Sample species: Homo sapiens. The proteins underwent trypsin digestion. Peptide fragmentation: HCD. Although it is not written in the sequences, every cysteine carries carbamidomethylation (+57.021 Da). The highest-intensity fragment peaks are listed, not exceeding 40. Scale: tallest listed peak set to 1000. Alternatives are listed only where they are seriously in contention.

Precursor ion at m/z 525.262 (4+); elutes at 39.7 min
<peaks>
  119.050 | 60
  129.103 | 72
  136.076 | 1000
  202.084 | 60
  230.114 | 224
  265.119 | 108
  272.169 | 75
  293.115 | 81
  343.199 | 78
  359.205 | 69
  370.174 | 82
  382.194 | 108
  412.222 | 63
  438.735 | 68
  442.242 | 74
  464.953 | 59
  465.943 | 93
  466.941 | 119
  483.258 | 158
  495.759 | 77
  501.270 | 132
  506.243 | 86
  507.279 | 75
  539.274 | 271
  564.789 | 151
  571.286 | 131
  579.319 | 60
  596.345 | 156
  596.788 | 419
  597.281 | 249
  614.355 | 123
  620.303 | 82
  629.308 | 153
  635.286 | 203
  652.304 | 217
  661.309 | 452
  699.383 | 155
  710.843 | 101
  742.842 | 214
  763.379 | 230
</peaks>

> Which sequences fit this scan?
TQLSALYEDSNIKEM(ox)SPR
Estimated probability: 0.99

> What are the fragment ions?
y3 +SPR = 359.205; y4 +M(ox) = 506.243; y5 +E = 635.286; y6 +K = 763.379; y6²⁺ = 382.194; y7²⁺ +I = 438.735; y8²⁺ +N = 495.759; y9²⁺ +S = 539.274; y10²⁺ +D = 596.788; y11²⁺ +E = 661.309; y12²⁺ +Y = 742.842; b2 +TQ = 230.114; b3 +L = 343.199; b5 +SA = 501.270; b6 +L = 614.355; y4-CH4SO = 442.242; y5-CH4SO = 571.286; y6-CH4SO = 699.383; y9-CH4SO²⁺ = 507.279; y10-CH4SO²⁺ = 564.789; y11-CH4SO²⁺ = 629.308; y11-H2O²⁺ = 652.304; y12-CH4SO²⁺ = 710.843; b4-H2O = 412.222; b5-H2O = 483.258; b6-H2O = 596.345; int(SN) = 202.084; int(YE-CO) = 265.119; int(YE) = 293.115; imm Y = 136.076

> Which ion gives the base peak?
The peak at m/z 136.076 comes from imm Y, that is, the immonium ion of tyrosine.

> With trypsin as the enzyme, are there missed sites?
Missed after K13; count 1.